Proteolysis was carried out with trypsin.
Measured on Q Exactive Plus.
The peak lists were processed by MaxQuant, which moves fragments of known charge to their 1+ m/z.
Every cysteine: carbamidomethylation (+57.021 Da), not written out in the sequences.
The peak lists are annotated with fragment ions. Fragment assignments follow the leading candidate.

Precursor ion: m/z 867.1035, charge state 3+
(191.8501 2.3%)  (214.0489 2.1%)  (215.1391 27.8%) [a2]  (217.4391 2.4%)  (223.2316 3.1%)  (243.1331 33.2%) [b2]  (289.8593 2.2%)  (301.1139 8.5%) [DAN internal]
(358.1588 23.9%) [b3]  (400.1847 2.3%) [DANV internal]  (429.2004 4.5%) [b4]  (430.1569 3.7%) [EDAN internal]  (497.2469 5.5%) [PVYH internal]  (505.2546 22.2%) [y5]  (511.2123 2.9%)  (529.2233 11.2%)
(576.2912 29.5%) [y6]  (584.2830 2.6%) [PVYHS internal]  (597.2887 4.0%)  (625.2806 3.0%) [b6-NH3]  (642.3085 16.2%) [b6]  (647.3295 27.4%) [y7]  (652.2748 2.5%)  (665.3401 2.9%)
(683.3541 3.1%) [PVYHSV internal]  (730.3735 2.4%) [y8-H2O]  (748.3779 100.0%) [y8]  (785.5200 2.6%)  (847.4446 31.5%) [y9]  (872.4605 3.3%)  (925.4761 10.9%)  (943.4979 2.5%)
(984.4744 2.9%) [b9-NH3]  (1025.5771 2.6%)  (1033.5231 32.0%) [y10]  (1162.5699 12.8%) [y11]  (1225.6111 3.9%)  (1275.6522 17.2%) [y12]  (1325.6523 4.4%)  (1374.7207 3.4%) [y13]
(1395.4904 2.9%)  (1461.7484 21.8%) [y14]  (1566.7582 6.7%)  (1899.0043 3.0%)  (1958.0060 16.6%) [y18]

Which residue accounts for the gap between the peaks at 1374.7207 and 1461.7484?
Measured gap 87.0277 versus residue mass 87.0320: a match to serine (S).

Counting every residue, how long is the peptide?
The peptide has 24 residues.

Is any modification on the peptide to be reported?
Nope.

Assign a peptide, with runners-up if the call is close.
- IEDANVPVYHSVIEWVTAAGAMAR (99%)

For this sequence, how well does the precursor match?
We calculate m/z 867.1040, so the error is -0.5 ppm.

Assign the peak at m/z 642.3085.
The peak at m/z 642.3085 comes from b6, that is, the first 6 residues (IEDANV), charge 1+.